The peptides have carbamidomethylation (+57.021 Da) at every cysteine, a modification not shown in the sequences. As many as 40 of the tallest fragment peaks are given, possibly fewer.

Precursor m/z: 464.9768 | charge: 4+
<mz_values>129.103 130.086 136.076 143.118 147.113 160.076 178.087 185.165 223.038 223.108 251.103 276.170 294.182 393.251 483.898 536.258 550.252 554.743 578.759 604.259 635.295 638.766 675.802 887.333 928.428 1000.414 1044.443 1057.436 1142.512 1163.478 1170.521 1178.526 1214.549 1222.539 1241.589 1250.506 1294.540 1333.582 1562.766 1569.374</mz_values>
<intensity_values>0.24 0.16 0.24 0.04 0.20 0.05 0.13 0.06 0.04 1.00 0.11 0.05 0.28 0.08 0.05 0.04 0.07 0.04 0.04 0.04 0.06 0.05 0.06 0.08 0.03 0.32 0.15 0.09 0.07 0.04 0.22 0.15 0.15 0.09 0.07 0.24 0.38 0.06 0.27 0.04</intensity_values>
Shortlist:
- SYIVGHTPSQADVAVFK + a calcium ion in place of two protons (+37.947 Da) (site open) (40%)
Observed mass: 1855.878 Da
Peak labels:
129.103,y1-H2O
130.086,y1-NH3
136.076,Y immonium
147.113,y1
223.108,a2
251.103,b2
276.170,y2-H2O
294.182,y2
393.251,y3
638.766,b12-H2O++
1294.540,b12

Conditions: The sample comes from Verticillium dahliae JR2. The study tests whether the clock proteins Frq and Frh of the plant pathogenic fungus Verticillium dahliae form a complex, and whether this depends on arginine 806 of Frh. GFP pull-downs from strains expressing Frh-GFP or Frh(R806H)-GFP were compared with a wild-type control carrying free GFP, in three biological replicates. Sample conditions: strain: JR2; material: mycelium; medium: simulated xylem medium; time: 2 days; extract: GFP pull-down eluate. Protease for the digest: trypsin. Spectra were acquired on Q Exactive HF. These are deconvoluted peaks, so an ion of higher charge, the precursor included, can appear at its 1+ m/z.